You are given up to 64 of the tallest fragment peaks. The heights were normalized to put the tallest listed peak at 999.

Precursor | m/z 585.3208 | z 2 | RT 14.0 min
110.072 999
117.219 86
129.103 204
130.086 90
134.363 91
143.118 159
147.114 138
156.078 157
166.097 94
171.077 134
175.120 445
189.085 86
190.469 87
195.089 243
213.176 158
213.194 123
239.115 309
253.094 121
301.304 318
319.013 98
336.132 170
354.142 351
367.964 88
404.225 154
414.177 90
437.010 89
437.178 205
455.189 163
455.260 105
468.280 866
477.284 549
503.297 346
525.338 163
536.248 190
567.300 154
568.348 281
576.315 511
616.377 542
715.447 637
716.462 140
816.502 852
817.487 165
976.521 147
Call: TDHTVLVQTR
Chance of being right: 99%
Alternative assignments: -
Chemical formula: C49H84N16O17
Calculated monoisotopic mass: 1168.6200 Da
Error: +6.0 ppm
Explained intensity: 68%
From protein: Fibronectin (FN1, P02751)
Protein positions: 402-411
Protein's organism: Homo sapiens
Observed mass: 1168.627 Da
Order not shown by the fragments: T1-D2, Q8-T9
Matched peaks: 175.120 [y1 +R]; 404.225 [y3 +QT]; 503.297 [y4 +V]; 616.377 [y5 +L]; 715.447 [y6 +V]; 816.502 [y7 +T]; 477.284 [y8 2+ +H]; 354.142 [b3 +TDH]; 455.189 [b4 +T]; 468.280 [y8-H2O 2+]; 336.132 [b3-H2O]; 437.178 [b4-H2O]; 536.248 [b5-H2O]; 189.085 [a2]; 576.315 [p-H2O 2+]; 239.115 [HT internal]; 253.094 [DH internal]; 110.072 [imm(H)]

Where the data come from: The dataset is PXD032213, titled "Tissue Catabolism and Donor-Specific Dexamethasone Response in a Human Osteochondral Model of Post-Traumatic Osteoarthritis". Organism: Homo sapiens. Sample details: material: explant culture medium; clinical group: normal (Collins grade 0-1); treatment: no treatment; time: pooled medium days 3-21; medium: low-glucose phenol red-free DMEM. Digestion protease: trypsin. The fragmentation method was HCD, and the measurements were made on Q Exactive HF-X.